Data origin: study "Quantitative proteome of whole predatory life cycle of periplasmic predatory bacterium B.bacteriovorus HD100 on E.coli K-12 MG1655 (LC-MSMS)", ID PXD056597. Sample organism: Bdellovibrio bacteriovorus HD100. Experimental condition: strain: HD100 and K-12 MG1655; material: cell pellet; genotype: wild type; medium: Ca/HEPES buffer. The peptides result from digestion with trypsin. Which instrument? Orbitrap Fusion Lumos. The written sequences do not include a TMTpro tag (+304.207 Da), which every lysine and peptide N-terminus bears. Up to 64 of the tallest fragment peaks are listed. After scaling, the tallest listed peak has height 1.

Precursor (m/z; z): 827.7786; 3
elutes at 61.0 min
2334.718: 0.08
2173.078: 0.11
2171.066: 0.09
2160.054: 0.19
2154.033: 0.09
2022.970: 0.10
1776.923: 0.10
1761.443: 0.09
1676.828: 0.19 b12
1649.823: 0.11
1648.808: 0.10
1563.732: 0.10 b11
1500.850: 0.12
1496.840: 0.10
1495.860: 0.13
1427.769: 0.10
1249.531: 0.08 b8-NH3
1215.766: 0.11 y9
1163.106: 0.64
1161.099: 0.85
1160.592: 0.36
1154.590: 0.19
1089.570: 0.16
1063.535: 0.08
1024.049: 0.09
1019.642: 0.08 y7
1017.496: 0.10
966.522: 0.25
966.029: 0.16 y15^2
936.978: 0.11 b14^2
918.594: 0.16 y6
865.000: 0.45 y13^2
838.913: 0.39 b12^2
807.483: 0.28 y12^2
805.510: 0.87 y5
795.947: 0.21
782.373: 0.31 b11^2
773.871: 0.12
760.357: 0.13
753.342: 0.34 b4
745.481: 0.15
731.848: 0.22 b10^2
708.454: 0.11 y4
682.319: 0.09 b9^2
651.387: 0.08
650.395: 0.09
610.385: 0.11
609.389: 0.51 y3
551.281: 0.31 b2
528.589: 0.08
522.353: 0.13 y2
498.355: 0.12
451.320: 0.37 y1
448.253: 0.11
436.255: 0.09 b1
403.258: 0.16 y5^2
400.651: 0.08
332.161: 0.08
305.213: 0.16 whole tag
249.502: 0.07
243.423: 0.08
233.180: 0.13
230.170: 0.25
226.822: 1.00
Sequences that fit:
1. MDSDDRNQPVTLPVSAK (confidence 99%)
Modified residues: only the fixed ones | Chemical formula: C93[13C]14H179N25[15N]4O35S | Error: -2.0 ppm | Matched intensity: 45% | Bonds covered: 13 of 16 | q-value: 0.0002